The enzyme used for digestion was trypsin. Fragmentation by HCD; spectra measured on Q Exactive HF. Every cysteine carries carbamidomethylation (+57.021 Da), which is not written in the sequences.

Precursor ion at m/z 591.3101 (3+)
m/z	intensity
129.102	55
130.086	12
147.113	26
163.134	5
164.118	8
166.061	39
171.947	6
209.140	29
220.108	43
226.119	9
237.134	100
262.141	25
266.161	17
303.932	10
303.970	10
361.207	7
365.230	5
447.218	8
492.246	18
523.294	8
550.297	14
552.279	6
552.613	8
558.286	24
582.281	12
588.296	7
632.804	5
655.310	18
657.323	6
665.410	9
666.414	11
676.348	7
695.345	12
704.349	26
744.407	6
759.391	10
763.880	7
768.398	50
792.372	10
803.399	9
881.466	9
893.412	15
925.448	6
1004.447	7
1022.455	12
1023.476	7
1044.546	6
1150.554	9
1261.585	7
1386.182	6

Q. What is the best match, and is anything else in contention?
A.
- VHKGSIKETHYMVDK, 99%

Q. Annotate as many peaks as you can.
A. y1-H2O (129.102), y1-NH3 (130.086), y1 (147.113), a2 (209.140), b2 (237.134), y2 (262.141), internal-HK (266.161), y3 (361.207), b3 (365.230), y7^2+ (447.218), y4 (492.246), b10-H2O^2+ (550.297), y14^3+ (558.286), y5 (655.310), y12-H2O^2+ (695.345), y12^2+ (704.349), y13-H2O^2+ (759.391), y13^2+ (768.398), y6 (792.372), y7 (893.412), y8-H2O (1004.447), y8 (1022.455), y9 (1150.554)